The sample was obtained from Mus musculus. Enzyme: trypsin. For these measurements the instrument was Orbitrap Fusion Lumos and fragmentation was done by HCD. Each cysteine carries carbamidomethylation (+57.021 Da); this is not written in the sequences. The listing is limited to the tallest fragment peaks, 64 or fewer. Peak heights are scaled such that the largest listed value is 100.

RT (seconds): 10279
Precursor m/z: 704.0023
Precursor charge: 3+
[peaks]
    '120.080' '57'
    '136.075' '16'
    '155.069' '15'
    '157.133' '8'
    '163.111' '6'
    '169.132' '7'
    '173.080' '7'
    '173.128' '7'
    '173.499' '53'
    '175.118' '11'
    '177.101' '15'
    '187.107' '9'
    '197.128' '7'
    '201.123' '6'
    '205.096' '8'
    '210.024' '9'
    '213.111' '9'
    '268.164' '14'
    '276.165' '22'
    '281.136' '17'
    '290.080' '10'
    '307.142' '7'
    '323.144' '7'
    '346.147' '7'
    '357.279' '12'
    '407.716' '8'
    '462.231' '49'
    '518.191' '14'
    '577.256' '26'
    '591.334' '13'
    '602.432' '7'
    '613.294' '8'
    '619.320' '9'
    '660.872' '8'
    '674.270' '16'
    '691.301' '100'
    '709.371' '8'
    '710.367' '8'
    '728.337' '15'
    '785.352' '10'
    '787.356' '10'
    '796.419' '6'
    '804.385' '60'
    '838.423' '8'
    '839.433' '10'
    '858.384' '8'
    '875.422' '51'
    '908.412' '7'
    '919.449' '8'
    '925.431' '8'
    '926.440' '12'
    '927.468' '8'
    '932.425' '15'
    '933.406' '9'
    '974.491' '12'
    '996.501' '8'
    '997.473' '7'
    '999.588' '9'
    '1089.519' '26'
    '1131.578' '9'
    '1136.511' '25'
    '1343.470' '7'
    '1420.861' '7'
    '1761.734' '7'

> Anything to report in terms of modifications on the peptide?
No, there is none to report.

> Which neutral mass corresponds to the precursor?
It is 2108.985 Da, since (m/z − 1.00728) × 3 gives that value.

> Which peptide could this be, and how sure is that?
GFFGPICEIDVALNDGETR
Confidence: 0.99

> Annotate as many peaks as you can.
120.08 Imm-F | 175.12 y1 | 177.10 a2 | 205.10 b2 | 268.16 int GPI | 276.17 y2 | 290.08 int CE | 462.23 y4 | 518.19 int CEID | 577.26 y5 | 619.32 b6 | 674.27 y6-17 | 691.30 y6 | 787.36 y7-17 | 804.39 y7 | 858.38 y8-17 | 875.42 y8 | 974.49 y9 | 1089.52 y10 | 1136.51 b10

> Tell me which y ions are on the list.
y1, y2, y4, y5, y6, y7, y8, y9 and y10.